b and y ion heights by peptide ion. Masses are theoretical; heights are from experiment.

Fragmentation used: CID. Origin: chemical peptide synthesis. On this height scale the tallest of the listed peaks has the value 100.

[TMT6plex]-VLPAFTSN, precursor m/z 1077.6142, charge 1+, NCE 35
(329.239; 23) (b1)
(442.323; 100) (b2)
(468.209; 5) (y4)
(539.246; 6) (y5)
(610.413; 40) (b4)
(636.299; 47) (y6)
(749.383; 58) (y7)
(757.481; 83) (b5)
(858.529; 63) (b6)
(945.561; 57) (b7)

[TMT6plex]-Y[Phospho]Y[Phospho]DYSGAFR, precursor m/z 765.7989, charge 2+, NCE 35
(322.187; 4) (y2)
(393.224; 3) (y3)
(450.246; 7) (y4)
(473.200; 8) (b1)
(537.278; 7) (y5)
(700.341; 57) (y6)
(716.230; 100) (b2)
(815.368; 2) (y7)
(831.256; 52) (b3)
(994.320; 7) (b4)
(1058.398; 4) (y8)
(1081.352; 1) (b5)
(1138.373; 2) (b6)
(1209.410; 7) (b7)
(1356.479; 8) (b8)

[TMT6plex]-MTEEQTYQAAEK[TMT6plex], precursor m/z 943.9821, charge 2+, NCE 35
(361.211; 37) (b1)
(376.276; 73) (y1)
(462.258; 15) (b2)
(469.761; 1) (y6(2+))
(505.318; 64) (y2)
(576.355; 79) (y3)
(584.314; 1) (y8(2+))
(591.301; 73) (b3)
(647.393; 82) (y4)
(720.344; 82) (b4)
(763.880; 3) (y11(2+))
(775.451; 74) (y5)
(848.402; 100) (b5)
(938.514; 18) (y6)
(949.450; 18) (b6)
(1039.562; 88) (y7)
(1112.513; 46) (b7)
(1167.621; 65) (y8)
(1240.572; 87) (b8)
(1296.663; 73) (y9)
(1311.609; 70) (b9)
(1382.646; 55) (b10)
(1425.706; 33) (y10)
(1511.689; 79) (b11)
(1526.754; 95) (y11)

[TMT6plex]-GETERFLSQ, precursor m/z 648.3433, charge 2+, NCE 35
(234.108; 11) (y2)
(287.192; 8) (b1)
(325.685; 1) (y5(2+))
(347.193; 2) (y3)
(401.716; 40) (b5(2+))
(416.234; 29) (b2)
(440.730; 2) (y7(2+))
(475.251; 22) (b6(2+))
(494.261; 4) (y4)
(505.251; 4) (y8(2+))
(517.282; 45) (b3)
(531.793; 36) (b7(2+))
(575.309; 100) (b8(2+))
(650.362; 1) (y5)
(779.405; 7) (y6)
(802.426; 7) (b5)
(880.452; 27) (y7)
(949.494; 2) (b6)
(1009.495; 7) (y8)
(1062.578; 7) (b7)
(1149.610; 6) (b8)

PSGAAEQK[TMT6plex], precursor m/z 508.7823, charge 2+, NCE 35
(185.092; 10) (b2)
(242.114; 19) (b3)
(313.151; 43) (b4)
(352.711; 8) (y4(2+))
(376.276; 100) (y1)
(384.188; 39) (b5)
(388.229; 4) (y5(2+))
(416.740; 22) (y6(2+))
(460.256; 24) (y7(2+))
(504.334; 47) (y2)
(513.230; 4) (b6)
(633.377; 100) (y3)
(641.289; 25) (b7)
(704.414; 80) (y4)
(775.451; 13) (y5)
(832.473; 43) (y6)
(919.505; 9) (y7)

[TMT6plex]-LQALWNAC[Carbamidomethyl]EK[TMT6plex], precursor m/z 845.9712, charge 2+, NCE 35
(343.254; 33) (b1)
(376.276; 36) (y1)
(471.313; 61) (b2)
(505.318; 16) (y2)
(542.350; 71) (b3)
(655.434; 100) (b4)
(665.349; 38) (y3)
(674.848; 2) (y9(2+))
(736.386; 44) (y4)
(850.429; 16) (y5)
(955.556; 32) (b6)
(1026.593; 20) (b7)
(1036.508; 100) (y6)
(1149.592; 44) (y7)
(1186.624; 8) (b8)
(1220.630; 39) (y8)
(1315.667; 22) (b9)
(1348.688; 34) (y9)

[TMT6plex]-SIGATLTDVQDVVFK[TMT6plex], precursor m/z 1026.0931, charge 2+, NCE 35
(317.202; 8) (b1)
(376.276; 73) (y1)
(430.286; 14) (b2)
(487.308; 22) (b3)
(523.344; 57) (y2)
(558.345; 25) (b4)
(622.413; 27) (y3)
(640.358; 2) (y9(2+))
(659.393; 28) (b5)
(721.481; 87) (y4)
(747.424; 3) (y11(2+))
(772.477; 26) (b6)
(836.508; 25) (y5)
(867.996; 7) (y14(2+))
(873.524; 25) (b7)
(964.567; 31) (y6)
(988.551; 100) (b8)
(1063.635; 71) (y7)
(1087.620; 16) (b9)
(1178.662; 23) (y8)
(1215.678; 18) (b10)
(1279.710; 50) (y9)
(1330.705; 74) (b11)
(1392.794; 28) (y10)
(1429.774; 22) (b12)
(1493.841; 23) (y11)
(1528.842; 33) (b13)
(1564.878; 8) (y12)
(1621.900; 21) (y13)
(1675.910; 16) (b14)
(1734.984; 8) (y14)

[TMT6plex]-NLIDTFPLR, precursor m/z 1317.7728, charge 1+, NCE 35
(385.256; 2) (y3)
(457.297; 9) (b2)
(532.324; 6) (y4)
(570.381; 11) (b3)
(633.372; 100) (y5)
(685.408; 36) (b4)
(748.399; 5) (y6)
(786.456; 21) (b5)
(861.483; 5) (y7)
(933.524; 36) (b6)
(974.567; 6) (y8)
(1030.577; 7) (b7)
(1143.661; 21) (b8)